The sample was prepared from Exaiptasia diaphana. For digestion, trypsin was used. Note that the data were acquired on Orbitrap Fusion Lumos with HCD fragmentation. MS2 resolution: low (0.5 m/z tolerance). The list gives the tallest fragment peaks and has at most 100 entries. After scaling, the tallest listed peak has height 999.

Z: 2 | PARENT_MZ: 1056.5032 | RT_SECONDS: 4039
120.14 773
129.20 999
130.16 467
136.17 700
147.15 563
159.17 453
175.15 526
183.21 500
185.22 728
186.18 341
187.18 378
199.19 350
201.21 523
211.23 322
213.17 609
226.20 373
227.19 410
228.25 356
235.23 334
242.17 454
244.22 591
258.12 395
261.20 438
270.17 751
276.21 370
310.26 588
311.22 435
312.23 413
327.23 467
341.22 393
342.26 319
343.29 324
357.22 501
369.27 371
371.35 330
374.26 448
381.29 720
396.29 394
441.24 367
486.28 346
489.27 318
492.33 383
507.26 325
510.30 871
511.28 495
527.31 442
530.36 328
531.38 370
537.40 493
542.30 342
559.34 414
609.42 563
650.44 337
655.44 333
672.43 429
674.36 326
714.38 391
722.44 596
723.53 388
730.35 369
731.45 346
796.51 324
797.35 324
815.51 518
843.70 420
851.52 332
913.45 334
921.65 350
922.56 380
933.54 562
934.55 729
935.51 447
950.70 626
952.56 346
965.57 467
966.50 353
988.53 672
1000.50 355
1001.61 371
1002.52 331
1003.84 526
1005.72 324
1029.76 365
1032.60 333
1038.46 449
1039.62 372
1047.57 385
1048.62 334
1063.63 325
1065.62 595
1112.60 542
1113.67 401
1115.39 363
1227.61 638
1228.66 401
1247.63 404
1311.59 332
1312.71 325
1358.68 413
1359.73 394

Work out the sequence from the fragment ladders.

Precursor m/z 1056.5032 at 2+ works out to 2110.992 Da neutral mass.

y-ion ladder, read starting at the C-terminus, from H2O plus a proton (19.018):
y1 147.15: +128.13 = K/Q
y2 310.26: +163.11 = Y
y3 381.29: +71.03 = A
y4 510.30: +129.01 = E
y5 609.42: +99.12 = V
y6 722.44: +113.02 = L/I
y7 851.52: +129.08 = E
y8 965.57: +114.05 = N
y9 1112.60: +147.03 = F
y10 1227.61: +115.01 = D
y11 1358.68: +131.07 = M
Interval from the last y ion to the full peptide (MH+): 753.32 = unidentified residues

b series | from N-terminus | start H+ (1.007):
b2 213.17: +212.16 = possibly D + P, or L/I + V (order not shown)
b3 270.17: +57.00 = G
b(n) 1000.50: +730.33 = unidentified residues

The complement of y 1358.68 lies 484.16 from b 270.17: unidentified residues

These steps get as far as [gap 212.16]G[gap 484.16]MDFNELVEAY(K/Q), leaving the gaps open. Any L could be I.

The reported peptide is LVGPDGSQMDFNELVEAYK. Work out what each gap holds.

The gap of 212.16 is LV, calculated 212.152.
The gap of 484.16 is PDGSQ, calculated 484.192.
The whole peptide comes to 2110.988 Da, against 2110.992 measured.

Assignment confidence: 99%
Assignments:
120.14 → immonium F
136.17 → immonium Y
147.15 → y1
185.22 → a2
213.17 → b2
242.17 → a3
270.17 → b3
310.26 → y2
381.29 → y3
510.30 → y4
609.42 → y5
722.44 → y6
851.52 → y7
950.70 → y17++
965.57 → y8
966.50 → y8 isotope
1000.50 → b10
1047.57 → parent-H2O++
1112.60 → y9
1113.67 → y9 isotope
1227.61 → y10
1228.66 → y10 isotope
1358.68 → y11
1359.73 → y11 isotope